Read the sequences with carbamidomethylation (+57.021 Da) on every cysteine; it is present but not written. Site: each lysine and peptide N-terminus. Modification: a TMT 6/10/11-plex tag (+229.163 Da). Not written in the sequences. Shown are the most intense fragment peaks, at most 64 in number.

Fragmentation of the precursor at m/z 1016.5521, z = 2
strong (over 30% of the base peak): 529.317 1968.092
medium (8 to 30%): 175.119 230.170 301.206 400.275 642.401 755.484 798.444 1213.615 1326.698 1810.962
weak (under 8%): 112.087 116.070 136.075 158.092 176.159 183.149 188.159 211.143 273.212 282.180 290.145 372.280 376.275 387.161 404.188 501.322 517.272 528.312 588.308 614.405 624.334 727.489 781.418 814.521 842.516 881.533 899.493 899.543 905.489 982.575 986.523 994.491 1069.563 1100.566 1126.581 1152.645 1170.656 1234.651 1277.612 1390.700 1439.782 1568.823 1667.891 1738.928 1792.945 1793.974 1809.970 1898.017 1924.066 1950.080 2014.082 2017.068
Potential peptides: {"AVEILSGM[Oxidation]STPLALNDR": "99%"}
PTMs: oxidation on M8; Elemental formula: C84[13C]4H151N22[15N]O29S; Monoisotopic mass: 2031.0873 Da; Measured neutral mass: 2031.090 Da; Residues the ladder does not order: P11-L12
Annotation: 175.119 (y1) | 290.145 (y2) | 404.188 (y3) | 517.272 (y4) | 588.308 (y5) | 798.444 (y7) | 899.493 (y8) | 986.523 (y9) | 1277.612 (y12) | 1390.700 (y13) | 301.206 (b1) | 400.275 (b2) | 529.317 (b3) | 642.401 (b4) | 755.484 (b5) | 842.516 (b6) | 899.543 (b7) | 1234.651 (b10) | 158.092 (y1-NH3) | 387.161 (y3-NH3) | 781.418 (y7-NH3) | 1069.563 (y10-CH4SO) | 1126.581 (y11-CH4SO) | 1213.615 (y12-CH4SO) | 1326.698 (y13-CH4SO) | 1439.782 (y14-CH4SO) | 1568.823 (y15-CH4SO) | 1667.891 (y16-CH4SO) | 881.533 (b7-H2O) | 982.575 (b8-CH4SO) | 1170.656 (b10-CH4SO) | 1793.974 (b16-CH4SO) | 273.212 (a1) | 372.280 (a2) | 501.322 (a3) | 614.405 (a4) | 727.489 (a5) | 814.521 (a6) | 183.149 (internal PL-CO) | 211.143 (internal PL) | 282.180 (internal PLA) | 624.334 (internal PLALND) | 112.087 (Imm-R-NH3) | 230.170 (whole tag)

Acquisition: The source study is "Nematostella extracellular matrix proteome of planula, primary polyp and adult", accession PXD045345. The sample derives from Nematostella vectensis. Mesoglea decellularized with N-lauryl-sarcosinate and water washes; proteins solubilized in 1 M DTT at 90 °C, TCA precipitated, SP3 trypsin digestion, TMT10plex labelling pooled as TMT9plex, offline high pH RP fractionation, LC-MS/MS on Q Exactive. Conditions of this sample: material: decellularized mesoglea (extracellular matrix). The digesting enzyme was trypsin. Source instrument: Q Exactive.